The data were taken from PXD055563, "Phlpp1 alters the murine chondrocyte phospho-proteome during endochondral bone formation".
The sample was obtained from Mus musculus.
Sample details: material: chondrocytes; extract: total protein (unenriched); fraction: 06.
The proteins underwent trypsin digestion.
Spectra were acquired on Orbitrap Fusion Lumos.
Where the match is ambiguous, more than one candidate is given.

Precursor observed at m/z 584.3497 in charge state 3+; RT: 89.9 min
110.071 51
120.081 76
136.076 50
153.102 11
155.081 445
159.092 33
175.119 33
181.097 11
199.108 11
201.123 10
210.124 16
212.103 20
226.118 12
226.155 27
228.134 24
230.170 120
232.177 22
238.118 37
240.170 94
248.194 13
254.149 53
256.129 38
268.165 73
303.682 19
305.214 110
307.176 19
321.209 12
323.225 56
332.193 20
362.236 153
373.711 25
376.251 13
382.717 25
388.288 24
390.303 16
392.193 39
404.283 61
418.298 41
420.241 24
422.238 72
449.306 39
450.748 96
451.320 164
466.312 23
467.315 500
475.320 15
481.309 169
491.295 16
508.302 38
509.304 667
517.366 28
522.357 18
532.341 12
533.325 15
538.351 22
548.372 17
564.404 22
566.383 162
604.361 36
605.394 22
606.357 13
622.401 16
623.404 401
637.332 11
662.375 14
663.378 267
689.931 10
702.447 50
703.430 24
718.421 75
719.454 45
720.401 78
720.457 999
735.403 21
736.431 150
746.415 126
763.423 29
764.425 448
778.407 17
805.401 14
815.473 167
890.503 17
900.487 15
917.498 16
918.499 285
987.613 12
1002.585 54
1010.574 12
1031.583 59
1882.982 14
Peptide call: none found
Precursor neutral mass: 1750.027 Da